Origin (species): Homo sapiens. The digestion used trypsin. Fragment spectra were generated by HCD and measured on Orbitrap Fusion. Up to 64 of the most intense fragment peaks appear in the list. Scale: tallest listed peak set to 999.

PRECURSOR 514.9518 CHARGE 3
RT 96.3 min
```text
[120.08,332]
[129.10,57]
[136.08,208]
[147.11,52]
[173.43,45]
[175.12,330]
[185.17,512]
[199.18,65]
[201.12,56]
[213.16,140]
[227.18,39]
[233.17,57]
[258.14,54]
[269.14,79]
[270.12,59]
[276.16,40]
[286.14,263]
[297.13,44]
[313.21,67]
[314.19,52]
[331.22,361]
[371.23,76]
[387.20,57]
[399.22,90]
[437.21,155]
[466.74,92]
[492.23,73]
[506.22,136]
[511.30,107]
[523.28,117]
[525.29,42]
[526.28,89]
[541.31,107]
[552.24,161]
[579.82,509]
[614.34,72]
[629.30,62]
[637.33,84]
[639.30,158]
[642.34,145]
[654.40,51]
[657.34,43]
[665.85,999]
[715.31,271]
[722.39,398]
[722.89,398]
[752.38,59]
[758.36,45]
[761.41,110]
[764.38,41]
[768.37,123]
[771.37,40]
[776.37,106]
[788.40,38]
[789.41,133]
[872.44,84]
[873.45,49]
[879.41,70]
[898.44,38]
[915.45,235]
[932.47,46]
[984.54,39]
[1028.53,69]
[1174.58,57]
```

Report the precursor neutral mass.
Multiplying (m/z − 1.00728) by 3 gives a neutral mass of 1541.834 Da.

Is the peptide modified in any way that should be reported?
Nope.

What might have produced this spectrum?
VLGDLIFNQPDRR (confidence 99%)

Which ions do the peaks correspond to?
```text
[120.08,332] immonium F
[129.10,57] ?
[136.08,208] ?
[147.11,52] ?
[173.43,45] ?
[175.12,330] y1
[185.17,512] a2
[199.18,65] int. LI-28
[201.12,56] ?
[213.16,140] b2
[227.18,39] int. LI
[233.17,57] ?
[258.14,54] ?
[269.14,79] ?
[270.12,59] ?
[276.16,40] ?
[286.14,263] int. LGD
[297.13,44] ?
[313.21,67] y2-18
[314.19,52] y2-17
[331.22,361] y2
[371.23,76] ?
[387.20,57] ?
[399.22,90] int. LGDL
[437.21,155] ?
[466.74,92] y7^2
[492.23,73] ?
[506.22,136] ?
[511.30,107] ?
[523.28,117] y8^2
[525.29,42] y4-18
[526.28,89] y4-17
[541.31,107] ?
[552.24,161] ?
[579.82,509] y9^2
[614.34,72] ?
[629.30,62] ?
[637.33,84] y10^2
[639.30,158] ?
[642.34,145] ?
[654.40,51] ?
[657.34,43] y11-17^2
[665.85,999] y11^2
[715.31,271] ?
[722.39,398] y12^2
[722.89,398] y12^2 13C
[752.38,59] ?
[758.36,45] ?
[761.41,110] ?
[764.38,41] ?
[768.37,123] ?
[771.37,40] ?
[776.37,106] ?
[788.40,38] ?
[789.41,133] ?
[872.44,84] ?
[873.45,49] ?
[879.41,70] ?
[898.44,38] ?
[915.45,235] y7-17
[932.47,46] y7
[984.54,39] ?
[1028.53,69] y8-17
[1174.58,57] ?
```

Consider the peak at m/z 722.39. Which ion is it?
m/z 722.39 = y12^2; the last 12 residues (LGDLIFNQPDRR), charge 2+.